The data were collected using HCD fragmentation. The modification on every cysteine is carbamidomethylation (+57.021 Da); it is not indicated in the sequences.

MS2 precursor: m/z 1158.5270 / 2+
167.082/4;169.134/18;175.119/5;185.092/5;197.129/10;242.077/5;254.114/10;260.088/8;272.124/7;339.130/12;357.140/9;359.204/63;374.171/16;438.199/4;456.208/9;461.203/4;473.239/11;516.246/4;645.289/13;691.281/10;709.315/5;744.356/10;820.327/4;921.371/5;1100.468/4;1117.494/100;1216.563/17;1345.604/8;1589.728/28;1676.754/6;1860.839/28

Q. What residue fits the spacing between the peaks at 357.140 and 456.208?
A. The residue matching the gap of 99.068 is valine (V), residue mass 99.068.

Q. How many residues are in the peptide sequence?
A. It has 22 residues.

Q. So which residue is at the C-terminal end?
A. Arginine (R).

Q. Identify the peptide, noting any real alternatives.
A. {"DGSPVPSSPFQ(deam)VPVTEGCDPSR": "firm, 99%"}

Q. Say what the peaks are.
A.
- 175.12: y1+
- 359.20: y3+
- 691.28: y6+
- 820.33: y7+
- 921.37: y8+
- 1117.49: y10+
- 1216.56: y11+
- 1345.60: y12+
- 1589.73: y14+
- 1676.75: y15+
- 1860.84: y17+
- 260.09: b3+
- 357.14: b4+
- 456.21: b5+
- 242.08: b3-H2O+
- 339.13: b4-H2O+
- 438.20: b5-H2O+
- 709.32: b8-H2O+
- 167.08: int SP-H2O
- 169.13: int PV-CO
- 185.09: int SP
- 197.13: int PV
- 254.11: int PSS-H2O
- 272.12: int PSS
- 374.17: int PFQ(deam)
- 461.20: int SPFQ(deam)
- 473.24: int PFQ(deam)V
- 516.25: int PSSPF
- 645.29: int PSSPFQ(deam)

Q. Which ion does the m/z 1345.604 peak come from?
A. The peak at m/z 1345.604 is the ion y12+, which here means the last 12 residues (QVPVTEGCDPSR), charge 1+.

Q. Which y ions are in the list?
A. y1, y3, y6, y7, y8, y10, y11, y12, y14, y15 and y17.

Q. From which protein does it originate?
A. Filamin-A (FLNA, P21333), residues 1336 to 1357.

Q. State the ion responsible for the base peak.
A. m/z: 1117.494 | Ion: y10+ | Description: the last 10 residues (PVTEGCDPSR), charge 1+